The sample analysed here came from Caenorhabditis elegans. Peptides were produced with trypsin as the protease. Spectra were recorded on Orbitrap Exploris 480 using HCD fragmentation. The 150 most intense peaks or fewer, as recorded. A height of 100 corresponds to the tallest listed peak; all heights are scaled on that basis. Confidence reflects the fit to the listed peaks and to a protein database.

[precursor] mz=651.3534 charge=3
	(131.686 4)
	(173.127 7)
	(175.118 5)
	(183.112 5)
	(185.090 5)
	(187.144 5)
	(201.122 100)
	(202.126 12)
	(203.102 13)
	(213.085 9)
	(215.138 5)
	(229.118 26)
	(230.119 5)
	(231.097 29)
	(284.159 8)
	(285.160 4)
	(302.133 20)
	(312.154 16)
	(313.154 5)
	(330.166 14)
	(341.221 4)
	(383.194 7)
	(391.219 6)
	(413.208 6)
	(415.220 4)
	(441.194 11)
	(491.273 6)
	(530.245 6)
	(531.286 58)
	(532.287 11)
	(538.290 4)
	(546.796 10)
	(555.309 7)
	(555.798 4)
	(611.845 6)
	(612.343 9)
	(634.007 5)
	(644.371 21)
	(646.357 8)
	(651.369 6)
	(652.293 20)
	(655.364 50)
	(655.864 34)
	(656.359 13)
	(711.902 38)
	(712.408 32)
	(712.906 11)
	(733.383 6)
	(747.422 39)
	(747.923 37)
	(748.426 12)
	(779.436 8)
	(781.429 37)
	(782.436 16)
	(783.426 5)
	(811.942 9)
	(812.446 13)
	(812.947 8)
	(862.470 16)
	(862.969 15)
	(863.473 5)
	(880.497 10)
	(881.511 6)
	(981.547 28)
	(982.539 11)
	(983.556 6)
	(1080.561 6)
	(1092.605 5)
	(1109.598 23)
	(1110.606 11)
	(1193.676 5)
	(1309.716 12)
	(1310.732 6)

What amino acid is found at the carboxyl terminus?
That is arginine (R).

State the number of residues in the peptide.
18 residues long.

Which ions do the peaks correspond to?
175.12	y1 +R
531.29	y5
644.37	y6 +L
781.43	y7 +H
391.22	y7^2
880.50	y8 +V
981.55	y9 +T
491.27	y9^2
1109.60	y10 +Q
555.31	y10^2
611.85	y11^2 +I
1309.72	y12 +S
655.36	y12^2
711.90	y13^2 +I
747.42	y14^2 +A
811.94	y15^2 +E
862.47	y16^2 +T
229.12	b2 +DL
330.17	b3 +T
530.25	b5 +EA
546.80	y10-17^2
646.36	y12-18^2
312.15	b3-18
441.19	b4-18
201.12	a2
187.14	LT-28 internal
203.10	TE-28 internal
213.09	TE-18 internal
215.14	LT internal
231.10	TE internal
302.13	TEA internal
415.22	LTEA internal
202.13	a2 iso1
230.12	b2 iso1
313.15	b3-18 iso1
532.29	y5 iso1
612.34	y11^2 iso1
655.86	y12^2 iso1
712.41	y13^2 iso1
712.91	y13^2 iso2
747.92	y14^2 iso1
748.43	y14^2 iso2
782.44	y7 iso1
812.45	y15^2 iso1
812.95	y15^2 iso2
862.97	y16^2 iso1
863.47	y16^2 iso2
1110.61	y10 iso1

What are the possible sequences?
DLTEAISIQTVHLPATSR
Estimated confidence: 99%